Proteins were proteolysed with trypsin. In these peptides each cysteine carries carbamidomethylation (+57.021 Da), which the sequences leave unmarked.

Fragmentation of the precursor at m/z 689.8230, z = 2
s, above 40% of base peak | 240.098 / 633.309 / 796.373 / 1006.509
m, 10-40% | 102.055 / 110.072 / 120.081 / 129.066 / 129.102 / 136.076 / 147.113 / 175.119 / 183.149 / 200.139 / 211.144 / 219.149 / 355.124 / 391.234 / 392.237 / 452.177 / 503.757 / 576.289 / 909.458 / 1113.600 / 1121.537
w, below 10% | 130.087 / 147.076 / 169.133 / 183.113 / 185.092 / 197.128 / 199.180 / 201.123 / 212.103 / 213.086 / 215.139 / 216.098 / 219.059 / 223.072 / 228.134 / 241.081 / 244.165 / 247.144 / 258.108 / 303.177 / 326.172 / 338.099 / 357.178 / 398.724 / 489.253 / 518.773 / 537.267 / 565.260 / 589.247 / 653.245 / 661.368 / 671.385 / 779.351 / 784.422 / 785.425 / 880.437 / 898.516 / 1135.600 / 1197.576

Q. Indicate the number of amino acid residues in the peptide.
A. 11 residues in total.

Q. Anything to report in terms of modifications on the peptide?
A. None to report.

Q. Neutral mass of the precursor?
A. The expression (m/z − 1.00728) × 2 evaluates to 1377.631 Da.

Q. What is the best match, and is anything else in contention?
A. EQDPLYGSWQR
Chance of being right: 99%
Close rivals: none

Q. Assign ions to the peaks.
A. 175.119 y1+, 303.177 y2+, 489.253 y3+, 576.289 y4+, 633.309 y5+, 796.373 y6+, 909.458 y7+, 1006.509 y8+, 503.757 y8++, 1121.537 y9+, 258.108 b2+, 779.351 y6-NH3+, 240.098 b2-H2O+, 241.081 b2-NH3+, 355.124 b3-H2O+, 452.177 b4-H2O+, 565.260 b5-H2O+, 102.055 a1+, 183.149 int PL-CO, 185.092 int DP-CO, 211.144 int PL, 213.086 int DP, 326.172 int DPL, 136.076 immonium Y

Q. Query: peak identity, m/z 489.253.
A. Peak at m/z 489.253, assigned y3+: the last 3 residues (WQR), charge 1+.

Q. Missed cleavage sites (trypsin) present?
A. No missed cleavages.